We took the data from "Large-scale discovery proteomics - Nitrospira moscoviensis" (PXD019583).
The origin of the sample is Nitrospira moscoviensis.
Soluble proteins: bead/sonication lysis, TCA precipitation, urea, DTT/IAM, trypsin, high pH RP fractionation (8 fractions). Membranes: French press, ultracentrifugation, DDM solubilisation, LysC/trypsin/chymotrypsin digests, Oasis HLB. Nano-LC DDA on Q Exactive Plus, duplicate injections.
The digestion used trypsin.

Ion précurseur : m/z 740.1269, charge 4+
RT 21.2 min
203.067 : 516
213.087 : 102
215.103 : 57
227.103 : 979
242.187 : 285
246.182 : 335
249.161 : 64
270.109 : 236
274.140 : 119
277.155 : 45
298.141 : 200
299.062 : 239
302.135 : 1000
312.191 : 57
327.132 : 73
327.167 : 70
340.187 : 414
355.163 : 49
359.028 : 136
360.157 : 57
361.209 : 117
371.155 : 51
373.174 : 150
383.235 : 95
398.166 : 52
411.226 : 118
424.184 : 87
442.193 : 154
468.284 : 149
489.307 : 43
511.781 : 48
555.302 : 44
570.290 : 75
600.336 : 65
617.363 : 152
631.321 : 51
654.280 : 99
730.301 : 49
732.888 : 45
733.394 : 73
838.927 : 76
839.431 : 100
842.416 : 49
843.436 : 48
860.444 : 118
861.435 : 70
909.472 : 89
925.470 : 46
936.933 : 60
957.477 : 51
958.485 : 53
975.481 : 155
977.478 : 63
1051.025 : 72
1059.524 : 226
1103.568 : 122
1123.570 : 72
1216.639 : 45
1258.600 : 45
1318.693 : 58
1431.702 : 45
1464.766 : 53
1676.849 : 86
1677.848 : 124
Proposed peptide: SDVAPEIKPGDTAPDFTLKDQDQKDVK
Estimated confidence: 99%
Mods: none
Molecular formula: C128H205N33O47
Precursor mass error: +4.0 ppm
Intensity explained: 78%
Bond coverage: 16 of 26
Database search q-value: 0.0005
Protein: Peroxiredoxin (bcp2, A0A0K2GIB3)
Position in protein: 2-28
Species: Nitrospira moscoviensis
Observed mass: 2956.478 Da
Assignments:
ion	m/z
y2	246.182
y3	361.209
y4	489.307
y5	617.363
y7	860.444
y8	975.481
y9	1103.568
y10	1216.639
y12	1464.766
y12++	732.888
y14	1676.849
y14++	838.927
y19++	1059.524
y20++	1123.570
y26+++	957.477
b2	203.067
b3	302.135
b4	373.174
y5-NH3	600.336
y19-NH3++	1051.025
b4-H2O	355.163
a3	274.140
internal PD	213.087
internal DV	215.103
internal PE	227.103
internal IK	242.187
internal PGD	270.109
internal APE	298.141
internal PEI	340.187
internal PDF	360.157
internal PGDT	371.155
internal APEI	411.226
internal PGDTA	442.193
internal PEIK	468.284
y12++ isotope	733.394
y14++ isotope	839.431
y14 isotope	1677.848